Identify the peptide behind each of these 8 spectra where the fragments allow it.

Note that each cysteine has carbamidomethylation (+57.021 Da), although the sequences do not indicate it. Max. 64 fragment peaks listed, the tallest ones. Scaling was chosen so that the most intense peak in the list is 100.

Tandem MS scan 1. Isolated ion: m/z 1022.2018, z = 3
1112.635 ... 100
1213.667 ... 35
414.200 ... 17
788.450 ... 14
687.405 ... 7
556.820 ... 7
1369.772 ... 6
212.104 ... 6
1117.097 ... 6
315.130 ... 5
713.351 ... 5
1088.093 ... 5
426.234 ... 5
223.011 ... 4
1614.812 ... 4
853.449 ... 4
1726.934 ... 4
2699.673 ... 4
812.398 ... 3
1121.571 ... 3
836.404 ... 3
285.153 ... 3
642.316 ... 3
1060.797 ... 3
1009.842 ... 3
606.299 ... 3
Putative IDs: {"VANEIDAPLVANMIEDGVTPNLTGQELLK": "90%"}
Chemical formula: C133H222N34O46S
Calculated mass: 3063.5798 Da
Matched intensity: 82%
Cleavages seen: 10 of 28
Measured neutral mass: 3063.584 Da
Fragment ions:
1112.635 ... 100 [y10+]
1213.667 ... 35 [y11+]
414.200 ... 17 [b4+]
788.450 ... 14 [y7+]
687.405 ... 7 [y6+]
556.820 ... 7 [y10++]
1369.772 ... 6 [y13+]
212.104 ... 6 [int PN]
1117.097 ... 6 [?]
315.130 ... 5 [int ANE]
713.351 ... 5 [b7+]
1088.093 ... 5 [?]
426.234 ... 5 [int TPNL]
223.011 ... 4 [?]
1614.812 ... 4 [?]
853.449 ... 4 [?]
1726.934 ... 4 [y16+]
2699.673 ... 4 [?]
812.398 ... 3 [?]
1121.571 ... 3 [?]
836.404 ... 3 [?]
285.153 ... 3 [b3+]
642.316 ... 3 [b6+]
1060.797 ... 3 [?]
1009.842 ... 3 [?]
606.299 ... 3 [?]

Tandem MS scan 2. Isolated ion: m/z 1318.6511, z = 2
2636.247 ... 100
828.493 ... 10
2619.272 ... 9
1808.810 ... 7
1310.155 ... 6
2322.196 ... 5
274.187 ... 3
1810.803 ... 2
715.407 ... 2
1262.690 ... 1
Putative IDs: {"EADNAIVVFGEGGDRYDIPKSEVR": "60%", "something else": "40%"}
Measured neutral mass: 2635.288 Da
Fragment ions:
2636.247 ... 100 [?]
828.493 ... 10 [y7+]
2619.272 ... 9 [?]
1808.810 ... 7 [b17+]
1310.155 ... 6 [precursor-NH3++]
2322.196 ... 5 [?]
274.187 ... 3 [y2+]
1810.803 ... 2 [?]
715.407 ... 2 [y6+]
1262.690 ... 1 [y10+]

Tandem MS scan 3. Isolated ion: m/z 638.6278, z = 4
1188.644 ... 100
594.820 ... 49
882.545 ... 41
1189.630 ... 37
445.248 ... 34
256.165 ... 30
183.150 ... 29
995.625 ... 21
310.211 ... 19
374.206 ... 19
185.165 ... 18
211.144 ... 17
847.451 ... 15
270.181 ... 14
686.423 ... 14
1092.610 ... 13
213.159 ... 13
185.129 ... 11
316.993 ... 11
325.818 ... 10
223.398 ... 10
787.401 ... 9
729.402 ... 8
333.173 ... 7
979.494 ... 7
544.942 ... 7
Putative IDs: {"LKPYLAPVLVGVLPLMTKDGLGEK": "90%"}
Chemical formula: C120H203N27O31S
Calculated mass: 2550.4859 Da
Matched intensity: 76%
Cleavages seen: 7 of 23
Measured neutral mass: 2550.482 Da
Fragment ions:
1188.644 ... 100 [y11+]
594.820 ... 49 [y11++]
882.545 ... 41 [b8+]
1189.630 ... 37 [?]
445.248 ... 34 [?]
256.165 ... 30 [int VGV]
183.150 ... 29 [int LP-CO]
995.625 ... 21 [b9+]
310.211 ... 19 [int PVL]
374.206 ... 19 [int PYL]
185.165 ... 18 [int VL-CO]
211.144 ... 17 [int LP]
847.451 ... 15 [y8+]
270.181 ... 14 [int LVG]
686.423 ... 14 [b6+]
1092.610 ... 13 [?]
213.159 ... 13 [int VL]
185.129 ... 11 [int LA]
316.993 ... 11 [?]
325.818 ... 10 [?]
223.398 ... 10 [?]
787.401 ... 9 [?]
729.402 ... 8 [y14++]
333.173 ... 7 [y3+]
979.494 ... 7 [?]
544.942 ... 7 [?]

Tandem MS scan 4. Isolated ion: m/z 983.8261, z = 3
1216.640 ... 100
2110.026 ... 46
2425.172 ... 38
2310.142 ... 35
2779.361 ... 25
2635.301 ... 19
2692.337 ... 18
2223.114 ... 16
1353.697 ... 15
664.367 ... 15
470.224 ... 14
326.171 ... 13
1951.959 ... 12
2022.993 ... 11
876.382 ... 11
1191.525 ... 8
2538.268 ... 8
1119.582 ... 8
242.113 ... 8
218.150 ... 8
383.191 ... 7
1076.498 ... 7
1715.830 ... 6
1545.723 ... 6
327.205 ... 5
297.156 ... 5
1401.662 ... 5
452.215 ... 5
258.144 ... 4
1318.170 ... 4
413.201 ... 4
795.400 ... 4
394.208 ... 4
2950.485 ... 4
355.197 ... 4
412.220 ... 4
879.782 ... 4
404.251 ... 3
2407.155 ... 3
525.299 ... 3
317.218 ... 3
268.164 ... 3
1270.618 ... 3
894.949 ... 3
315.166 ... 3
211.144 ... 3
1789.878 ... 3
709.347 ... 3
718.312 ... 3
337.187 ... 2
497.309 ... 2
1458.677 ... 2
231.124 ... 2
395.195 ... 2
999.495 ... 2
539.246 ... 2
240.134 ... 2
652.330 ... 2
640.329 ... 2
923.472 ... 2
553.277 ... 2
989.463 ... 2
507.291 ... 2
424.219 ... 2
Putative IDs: {"GISGPLDSISAYCFKHPPVQMPYSVAK": "99%"}
Chemical formula: C134H205N33O38S2
Calculated mass: 2948.4565 Da
Matched intensity: 84%
Cleavages seen: 20 of 26
Measured neutral mass: 2948.456 Da
Fragment ions:
1216.640 ... 100 [y11+]
2110.026 ... 46 [y18+]
2425.172 ... 38 [y21+]
2310.142 ... 35 [y20+]
2779.361 ... 25 [y25+]
2635.301 ... 19 [y23+]
2692.337 ... 18 [y24+]
2223.114 ... 16 [y19+]
1353.697 ... 15 [y12+]
664.367 ... 15 [y6+]
470.224 ... 14 [?]
326.171 ... 13 [int PLD]
1951.959 ... 12 [y16+]
2022.993 ... 11 [y17+]
876.382 ... 11 [?]
1191.525 ... 8 [?]
2538.268 ... 8 [y22+]
1119.582 ... 8 [y10+]
242.113 ... 8 [int SGP]
218.150 ... 8 [y2+]
383.191 ... 7 [int GPLD]
1076.498 ... 7 [?]
1715.830 ... 6 [b16-H2O+]
1545.723 ... 6 [?]
327.205 ... 5 [?]
297.156 ... 5 [b4-H2O+]
1401.662 ... 5 [?]
452.215 ... 5 [?]
258.144 ... 4 [b3+]
1318.170 ... 4 [y23++]
413.201 ... 4 [int PLDS]
795.400 ... 4 [y7+]
394.208 ... 4 [b5-H2O+]
2950.485 ... 4 [?]
355.197 ... 4 [int ISGP]
412.220 ... 4 [b5+]
879.782 ... 4 [?]
404.251 ... 3 [y4+]
2407.155 ... 3 [y21-H2O+]
525.299 ... 3 [b6+]
317.218 ... 3 [y3+]
268.164 ... 3 [int GPL]
1270.618 ... 3 [?]
894.949 ... 3 [y15++]
315.166 ... 3 [b4+]
211.144 ... 3 [int PL]
1789.878 ... 3 [?]
709.347 ... 3 [b8-H2O+]
718.312 ... 3 [?]
337.187 ... 2 [?]
497.309 ... 2 [a6+]
1458.677 ... 2 [?]
231.124 ... 2 [?]
395.195 ... 2 [?]
999.495 ... 2 [?]
539.246 ... 2 [?]
240.134 ... 2 [b3-H2O+]
652.330 ... 2 [?]
640.329 ... 2 [b7+]
923.472 ... 2 [y8+]
553.277 ... 2 [int PPVQM]
989.463 ... 2 [?]
507.291 ... 2 [b6-H2O+]
424.219 ... 2 [?]

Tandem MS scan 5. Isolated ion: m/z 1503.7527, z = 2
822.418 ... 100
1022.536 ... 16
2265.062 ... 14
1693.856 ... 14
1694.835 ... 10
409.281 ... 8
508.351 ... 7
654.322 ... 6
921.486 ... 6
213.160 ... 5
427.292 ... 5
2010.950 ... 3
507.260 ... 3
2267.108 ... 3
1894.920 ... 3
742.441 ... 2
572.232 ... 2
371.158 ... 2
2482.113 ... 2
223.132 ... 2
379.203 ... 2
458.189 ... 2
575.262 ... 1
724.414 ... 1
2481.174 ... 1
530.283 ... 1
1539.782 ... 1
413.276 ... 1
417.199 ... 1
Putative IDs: {"VILTVTDPSADSNPGSTDTITVPAFQMTK": "90%"}
Chemical formula: C130H212N32O47S
Calculated mass: 3005.4903 Da
Matched intensity: 90%
Cleavages seen: 13 of 28
Measured neutral mass: 3005.491 Da
Fragment ions:
822.418 ... 100 [y7+]
1022.536 ... 16 [y9+]
2265.062 ... 14 [y22+]
1693.856 ... 14 [y16+]
1694.835 ... 10 [?]
409.281 ... 8 [b4-H2O+]
508.351 ... 7 [b5-H2O+]
654.322 ... 6 [y5+]
921.486 ... 6 [y8+]
213.160 ... 5 [b2+]
427.292 ... 5 [b4+]
2010.950 ... 3 [?]
507.260 ... 3 [y4+]
2267.108 ... 3 [?]
1894.920 ... 3 [y18+]
742.441 ... 2 [b7+]
572.232 ... 2 [int PSADSN]
371.158 ... 2 [int DPSA]
2482.113 ... 2 [?]
223.132 ... 2 [?]
379.203 ... 2 [y3+]
458.189 ... 2 [int PSADS]
575.262 ... 1 [int PAFQM]
724.414 ... 1 [b7-H2O+]
2481.174 ... 1 [y24+]
530.283 ... 1 [?]
1539.782 ... 1 [y14+]
413.276 ... 1 [?]
417.199 ... 1 [int TVTD]

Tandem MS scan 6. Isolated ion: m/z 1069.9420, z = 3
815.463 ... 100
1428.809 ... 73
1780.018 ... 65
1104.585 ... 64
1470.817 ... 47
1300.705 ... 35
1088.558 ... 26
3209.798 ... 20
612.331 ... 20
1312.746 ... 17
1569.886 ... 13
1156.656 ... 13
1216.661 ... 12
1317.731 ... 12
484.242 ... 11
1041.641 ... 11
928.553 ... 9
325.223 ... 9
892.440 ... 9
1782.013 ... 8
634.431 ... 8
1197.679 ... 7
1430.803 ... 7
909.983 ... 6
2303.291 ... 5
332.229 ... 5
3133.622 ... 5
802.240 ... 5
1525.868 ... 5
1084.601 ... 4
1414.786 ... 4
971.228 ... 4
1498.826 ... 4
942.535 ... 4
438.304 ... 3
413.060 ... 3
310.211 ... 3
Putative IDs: {"VIPNDRVFYPVKPIVGTGVDILPGSELKGK": "90%"}
Chemical formula: C149H243N37O41
Calculated mass: 3206.8067 Da
Matched intensity: 79%
Cleavages seen: 14 of 29
Measured neutral mass: 3206.804 Da
Fragment ions:
815.463 ... 100 [y8+]
1428.809 ... 73 [b12+]
1780.018 ... 65 [y18+]
1104.585 ... 64 [b9+]
1470.817 ... 47 [y15+]
1300.705 ... 35 [b11+]
1088.558 ... 26 [?]
3209.798 ... 20 [?]
612.331 ... 20 [int PGSELK]
1312.746 ... 17 [y13+]
1569.886 ... 13 [y16+]
1156.656 ... 13 [y11+]
1216.661 ... 12 [?]
1317.731 ... 12 [b25++]
484.242 ... 11 [int PGSEL]
1041.641 ... 11 [y10+]
928.553 ... 9 [y9+]
325.223 ... 9 [int PVK]
892.440 ... 9 [?]
1782.013 ... 8 [?]
634.431 ... 8 [int PVKPIV]
1197.679 ... 7 [?]
1430.803 ... 7 [?]
909.983 ... 6 [?]
2303.291 ... 5 [?]
332.229 ... 5 [y3+]
3133.622 ... 5 [?]
802.240 ... 5 [?]
1525.868 ... 5 [b13+]
1084.601 ... 4 [?]
1414.786 ... 4 [?]
971.228 ... 4 [?]
1498.826 ... 4 [?]
942.535 ... 4 [?]
438.304 ... 3 [?]
413.060 ... 3 [?]
310.211 ... 3 [b3+]

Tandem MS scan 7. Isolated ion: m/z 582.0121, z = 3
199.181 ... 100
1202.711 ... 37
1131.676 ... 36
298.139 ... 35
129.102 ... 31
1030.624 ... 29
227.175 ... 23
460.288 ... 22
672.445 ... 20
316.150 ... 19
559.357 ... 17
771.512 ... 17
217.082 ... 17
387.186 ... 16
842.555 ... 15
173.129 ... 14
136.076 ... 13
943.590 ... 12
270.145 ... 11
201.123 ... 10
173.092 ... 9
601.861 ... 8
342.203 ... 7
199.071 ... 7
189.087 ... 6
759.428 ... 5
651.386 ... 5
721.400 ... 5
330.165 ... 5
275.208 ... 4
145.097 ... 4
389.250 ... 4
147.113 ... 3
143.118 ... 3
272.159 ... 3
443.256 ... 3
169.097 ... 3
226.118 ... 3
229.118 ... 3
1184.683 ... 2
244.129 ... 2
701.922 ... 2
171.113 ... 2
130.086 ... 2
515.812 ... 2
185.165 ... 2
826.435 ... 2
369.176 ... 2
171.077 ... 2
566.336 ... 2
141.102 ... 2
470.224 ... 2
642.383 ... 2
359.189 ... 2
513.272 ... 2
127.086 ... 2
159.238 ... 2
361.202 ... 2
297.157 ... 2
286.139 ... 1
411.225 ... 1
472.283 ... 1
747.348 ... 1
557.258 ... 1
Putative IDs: {"IIDTVATSTAVLVANKK": "99%"}
Chemical formula: C77H138N20O25
Calculated mass: 1743.0142 Da
Matched intensity: 90%
Cleavages seen: 15 of 16
Measured neutral mass: 1743.014 Da
Fragment ions:
199.181 ... 100 [a2+]
1202.711 ... 37 [y12+]
1131.676 ... 36 [y11+]
298.139 ... 35 [int DTV-H2O]
129.102 ... 31 [y1-H2O+]
1030.624 ... 29 [y10+]
227.175 ... 23 [b2+]
460.288 ... 22 [y4+]
672.445 ... 20 [y6+]
316.150 ... 19 [int DTV]
559.357 ... 17 [y5+]
771.512 ... 17 [y7+]
217.082 ... 17 [int DT]
387.186 ... 16 [int DTVA]
842.555 ... 15 [y8+]
173.129 ... 14 [int TV-CO]
136.076 ... 13 [?]
943.590 ... 12 [y9+]
270.145 ... 11 [?]
201.123 ... 10 [int TV]
173.092 ... 9 [int AT]
601.861 ... 8 [y12++]
342.203 ... 7 [b3+]
199.071 ... 7 [int DT-H2O]
189.087 ... 6 [int TS]
759.428 ... 5 [y15++]
651.386 ... 5 [y13++]
721.400 ... 5 [?]
330.165 ... 5 [int IDT]
275.208 ... 4 [y2+]
145.097 ... 4 [int AT-CO]
389.250 ... 4 [y3+]
147.113 ... 3 [y1+]
143.118 ... 3 [int VA-CO]
272.159 ... 3 [int TVA]
443.256 ... 3 [b4+]
169.097 ... 3 [?]
226.118 ... 3 [?]
229.118 ... 3 [int ID]
1184.683 ... 2 [y12-H2O+]
244.129 ... 2 [?]
701.922 ... 2 [y14++]
171.113 ... 2 [int VA]
130.086 ... 2 [y1-NH3+]
515.812 ... 2 [y10++]
185.165 ... 2 [?]
826.435 ... 2 [?]
369.176 ... 2 [?]
171.077 ... 2 [int TS-H2O]
566.336 ... 2 [y11++]
141.102 ... 2 [?]
470.224 ... 2 [?]
642.383 ... 2 [y13-H2O++]
359.189 ... 2 [?]
513.272 ... 2 [?]
127.086 ... 2 [?]
159.238 ... 2 [?]
361.202 ... 2 [?]
297.157 ... 2 [?]
286.139 ... 1 [?]
411.225 ... 1 [?]
472.283 ... 1 [?]
747.348 ... 1 [?]
557.258 ... 1 [?]

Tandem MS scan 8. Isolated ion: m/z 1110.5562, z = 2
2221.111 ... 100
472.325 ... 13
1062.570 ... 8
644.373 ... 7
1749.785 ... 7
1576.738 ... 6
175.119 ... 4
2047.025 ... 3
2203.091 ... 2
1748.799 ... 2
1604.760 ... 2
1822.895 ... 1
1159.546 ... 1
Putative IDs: {"GVIESIGCNIDFRDGDLALR": "60%", "something else": "40%"}
Measured neutral mass: 2219.098 Da
Fragment ions:
2221.111 ... 100 [?]
472.325 ... 13 [y4+]
1062.570 ... 8 [y9+]
644.373 ... 7 [y6+]
1749.785 ... 7 [?]
1576.738 ... 6 [b14+]
175.119 ... 4 [y1+]
2047.025 ... 3 [?]
2203.091 ... 2 [?]
1748.799 ... 2 [b16+]
1604.760 ... 2 [y14-NH3+]
1822.895 ... 1 [?]
1159.546 ... 1 [?]

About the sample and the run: Sample from Nitrososphaera viennensis EN76. The proteins were cleaved with trypsin. The mass spectrometer used for acquisition was Q Exactive Plus. Note that fragments of known charge are reported as if singly charged.